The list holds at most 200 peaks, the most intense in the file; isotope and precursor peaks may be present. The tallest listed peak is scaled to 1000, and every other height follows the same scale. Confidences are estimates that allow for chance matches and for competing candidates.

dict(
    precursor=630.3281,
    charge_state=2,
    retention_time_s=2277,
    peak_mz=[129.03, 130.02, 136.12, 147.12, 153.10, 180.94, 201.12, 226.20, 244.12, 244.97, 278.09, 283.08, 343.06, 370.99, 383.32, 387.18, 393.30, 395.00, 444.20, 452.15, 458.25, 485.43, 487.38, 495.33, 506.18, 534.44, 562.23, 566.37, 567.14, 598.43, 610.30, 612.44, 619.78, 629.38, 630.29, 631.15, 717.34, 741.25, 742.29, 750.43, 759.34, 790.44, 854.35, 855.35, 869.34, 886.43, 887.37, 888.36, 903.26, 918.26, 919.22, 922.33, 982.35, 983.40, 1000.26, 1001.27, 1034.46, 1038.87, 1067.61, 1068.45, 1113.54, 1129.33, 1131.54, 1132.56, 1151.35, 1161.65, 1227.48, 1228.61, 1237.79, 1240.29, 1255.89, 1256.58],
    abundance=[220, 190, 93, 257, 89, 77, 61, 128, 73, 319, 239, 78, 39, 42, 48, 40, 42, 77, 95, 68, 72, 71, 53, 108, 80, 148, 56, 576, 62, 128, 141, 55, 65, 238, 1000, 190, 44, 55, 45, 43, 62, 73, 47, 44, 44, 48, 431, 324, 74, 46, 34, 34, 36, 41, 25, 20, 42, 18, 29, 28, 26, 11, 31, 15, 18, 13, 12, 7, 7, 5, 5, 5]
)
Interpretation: GAPM[+15.9949]PGKVIDMK
Conf.: 90%
Could also be: GAPMP[+15.9949]GKVIDMK (10%)
Mods: oxidation on M4; Chemical formula: C54H94N14O16S2; Theoretical neutral mass: 1258.6414 Da; Matched intensity: 33%; Cleavages seen: 8 of 11; Protein match: Pyruvate carboxylase (LOC108715122, A0A1L8GCZ4); Neutral mass: 1258.642 Da; Cleavage: one end was not made by the enzyme; Order taken from the database: G1-A2, G6-V8
Ion assignments (first sequence): b2 (129.03), y1 (147.12), b3 (226.20), y2 (278.09), y3 (393.30), y8++ (444.20), b5-H2O (452.15), y4 (506.18), y10++ (566.37), y7 (790.44), y8 (887.37), b10 (982.35), y9 (1034.46), y10 (1131.54), y10 isotope (1132.56)

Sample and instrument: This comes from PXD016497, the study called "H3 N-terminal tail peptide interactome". In terms of species, the sample is from Xenopus laevis. Streptavidin beads carrying biotinylated H3.3 tail peptides incubated with interphase or mitotic egg extracts, washed, on-bead trypsin/LysC digestion, C18 StageTip desalting; RSLCnano nanoLC coupled to an Orbitrap Fusion Tribrid; Sequest HF search (Proteome Discoverer). Sample details: material: egg extract; extract: biotinylated H3.3 N-terminal tail peptide pull-down, streptavidin beads. Enzyme used for proteolysis: trypsin. Note that fragmentation was by HCD. Low-resolution MS/MS; allow 0.5 m/z on fragment masses.